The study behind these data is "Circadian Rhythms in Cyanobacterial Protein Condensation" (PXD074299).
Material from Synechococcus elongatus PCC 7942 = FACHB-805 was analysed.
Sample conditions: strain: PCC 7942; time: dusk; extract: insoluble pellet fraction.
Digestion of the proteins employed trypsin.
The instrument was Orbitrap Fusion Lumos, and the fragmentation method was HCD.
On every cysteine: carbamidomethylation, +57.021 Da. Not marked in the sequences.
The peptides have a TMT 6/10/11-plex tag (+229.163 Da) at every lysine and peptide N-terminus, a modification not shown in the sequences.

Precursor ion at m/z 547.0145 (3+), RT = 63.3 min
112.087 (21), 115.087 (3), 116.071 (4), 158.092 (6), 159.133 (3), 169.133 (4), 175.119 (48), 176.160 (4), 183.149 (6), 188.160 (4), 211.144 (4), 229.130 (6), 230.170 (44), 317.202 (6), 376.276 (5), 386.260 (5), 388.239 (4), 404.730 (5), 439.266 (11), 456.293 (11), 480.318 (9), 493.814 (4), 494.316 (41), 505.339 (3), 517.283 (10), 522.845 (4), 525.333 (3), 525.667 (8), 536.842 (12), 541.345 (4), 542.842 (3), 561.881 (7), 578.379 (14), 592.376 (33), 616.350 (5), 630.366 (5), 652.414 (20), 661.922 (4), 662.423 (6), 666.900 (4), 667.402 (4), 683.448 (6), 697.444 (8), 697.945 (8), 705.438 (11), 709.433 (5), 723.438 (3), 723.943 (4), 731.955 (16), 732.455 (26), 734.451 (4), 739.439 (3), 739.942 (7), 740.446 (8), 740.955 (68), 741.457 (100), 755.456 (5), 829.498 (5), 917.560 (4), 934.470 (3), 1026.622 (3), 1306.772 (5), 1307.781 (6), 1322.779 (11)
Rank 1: SAELKPVPLAR
Assignment confidence: 0.99
Modifications: only the fixed ones
Chemical formula: C69[13C]8H133N17[15N]2O19
Explained intensity: 43%
Bond coverage: 9 of 10
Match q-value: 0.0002
From protein: DUF2854 domain-containing protein (Synpcc7942_1497, Q31N42)
Organism: Synechococcus elongatus
Precursor neutral mass: 1638.022 Da
Order not fixed by the main ion series: P8-L9
Peak identities:
112.087 21 immonium R-NH3
115.087 3 unknown
116.071 4 unknown
158.092 6 y1-NH3
159.133 3 unknown
169.133 4 unknown
175.119 48 y1
176.160 4 unknown
183.149 6 unknown
188.160 4 unknown
211.144 4 unknown
229.130 6 y2-NH3
230.170 44 tag ion
317.202 6 b1
376.276 5 unknown
386.260 5 unknown
388.239 4 b2
404.730 5 unknown
439.266 11 y4-NH3
456.293 11 y4
480.318 9 unknown
493.814 4 unknown
494.316 41 b5++
505.339 3 y7++
517.283 10 b3
522.845 4 unknown
525.333 3 unknown
525.667 8 unknown
536.842 12 unknown
541.345 4 parent-NH3+++
542.842 3 b6++
561.881 7 y8++
578.379 14 unknown
592.376 33 b7++
616.350 5 unknown
630.366 5 b4
652.414 20 y6
661.922 4 y10++
662.423 6 y10++ 13C
666.900 4 unknown
667.402 4 unknown
683.448 6 unknown
697.444 8 b9++
697.945 8 b9++ 13C
705.438 11 unknown
709.433 5 unknown
723.438 3 unknown
723.943 4 unknown
731.955 16 unknown
732.455 26 unknown
734.451 4 unknown
739.439 3 unknown
739.942 7 unknown
740.446 8 unknown
740.955 68 unknown
741.457 100 unknown
755.456 5 unknown
829.498 5 unknown
917.560 4 unknown
934.470 3 unknown
1026.622 3 unknown
1306.772 5 unknown
1307.781 6 unknown
1322.779 11 unknown